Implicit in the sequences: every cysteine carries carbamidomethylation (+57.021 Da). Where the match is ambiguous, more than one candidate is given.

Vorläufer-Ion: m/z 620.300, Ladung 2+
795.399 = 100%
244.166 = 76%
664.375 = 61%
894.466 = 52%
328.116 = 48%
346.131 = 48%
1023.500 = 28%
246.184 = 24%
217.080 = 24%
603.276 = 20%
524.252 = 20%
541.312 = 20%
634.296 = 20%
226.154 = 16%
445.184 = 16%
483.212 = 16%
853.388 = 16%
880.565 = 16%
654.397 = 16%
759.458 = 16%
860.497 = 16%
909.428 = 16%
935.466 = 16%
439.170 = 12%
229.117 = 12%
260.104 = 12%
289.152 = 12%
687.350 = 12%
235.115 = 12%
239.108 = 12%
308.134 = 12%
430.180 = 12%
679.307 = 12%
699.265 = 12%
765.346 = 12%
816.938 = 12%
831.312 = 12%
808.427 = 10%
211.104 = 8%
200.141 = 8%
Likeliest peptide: DTEVMGYSIPK (99%)
Modified residues: none; Molecular formula: C54H86N12O19S; Matched intensity: 54%; Observed mass: 1238.585 Da; Order not fixed by the main ion series: D1-T2, G6-I9, P10-K11
Peak identities: b2 217.080, y2-H2O 226.154, int(EV) 229.117, y2 244.166, b3-H2O 328.116, b3 346.131, b4 445.184, y6 664.375, y7 795.399, y8 894.466, y9 1023.500

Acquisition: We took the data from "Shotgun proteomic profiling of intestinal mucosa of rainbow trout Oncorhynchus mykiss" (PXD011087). Origin (species): Oncorhynchus mykiss. Sample conditions: material: posterior intestinal mucosa; treatment: Yersinia ruckeri biotype 1 (CSF007-82) bath exposure; time: 3 days post exposure; extract: FASP tryptic digest. Protease: trypsin. The instrument used was TripleTOF 5600.